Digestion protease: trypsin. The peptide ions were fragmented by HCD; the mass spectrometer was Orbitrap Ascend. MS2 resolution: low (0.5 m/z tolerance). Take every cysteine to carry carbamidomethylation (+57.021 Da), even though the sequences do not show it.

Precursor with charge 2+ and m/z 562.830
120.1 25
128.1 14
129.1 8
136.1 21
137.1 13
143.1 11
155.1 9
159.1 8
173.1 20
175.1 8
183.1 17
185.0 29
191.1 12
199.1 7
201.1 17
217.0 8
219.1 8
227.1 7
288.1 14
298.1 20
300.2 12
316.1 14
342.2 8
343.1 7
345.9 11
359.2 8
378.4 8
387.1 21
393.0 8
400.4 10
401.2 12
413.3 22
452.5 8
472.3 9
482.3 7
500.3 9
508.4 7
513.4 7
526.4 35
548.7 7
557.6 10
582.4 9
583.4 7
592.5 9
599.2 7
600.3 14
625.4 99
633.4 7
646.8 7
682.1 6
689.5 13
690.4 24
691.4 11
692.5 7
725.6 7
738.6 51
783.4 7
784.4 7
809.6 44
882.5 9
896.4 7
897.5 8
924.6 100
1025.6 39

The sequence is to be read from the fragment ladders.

Precursor (2+) at m/z 562.830: neutral mass 1123.645 Da.

The y series is read from the C-terminus and starts from water plus a proton (19.018):
y 185.0: +166.0 = a gap (residues unknown)
y 300.2: +115.2 = D
y 413.3: +113.1 = L/I
y 526.4: +113.1 = L/I
y 625.4: +99.0 = V
y 738.6: +113.2 = L/I
y 809.6: +71.0 = A
y 924.6: +115.0 = D
y 1025.6: +101.0 = T
From the last y ion to the whole peptide (MH+): 99.1 = V

Reading the b ions from the N-terminus, with a proton (1.007) as the start:
b2 201.1: +200.1 = a gap that could be A + E, or L/I + S, or T + V
b3 316.1: +115.0 = D
b4 387.1: +71.0 = A
b5 500.3: +113.2 = L/I

So far the sequence reads VTDALVLLD<166.0>, with masses in place of the unread parts. L stands for leucine or isoleucine, which have the same mass.

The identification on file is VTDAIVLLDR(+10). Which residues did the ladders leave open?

Gap 166.0 -> R(+10) (166.109)
Its calculated mass is 1123.648 Da, and the precursor gives 1123.645.

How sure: almost certain
Peak annotations:
m/z 173.1: a2
m/z 183.1: b2-H2O
m/z 185.0: y1
m/z 201.1: b2
m/z 288.1: a3
m/z 298.1: b3-H2O
m/z 300.2: y2
m/z 316.1: b3
m/z 359.2: a4
m/z 387.1: b4
m/z 413.3: y3
m/z 472.3: a5
m/z 482.3: b5-H2O
m/z 500.3: b5
m/z 508.4: y4-H2O
m/z 513.4: y9++
m/z 526.4: y4
m/z 625.4: y5
m/z 738.6: y6
m/z 809.6: y7
m/z 924.6: y8
m/z 1025.6: y9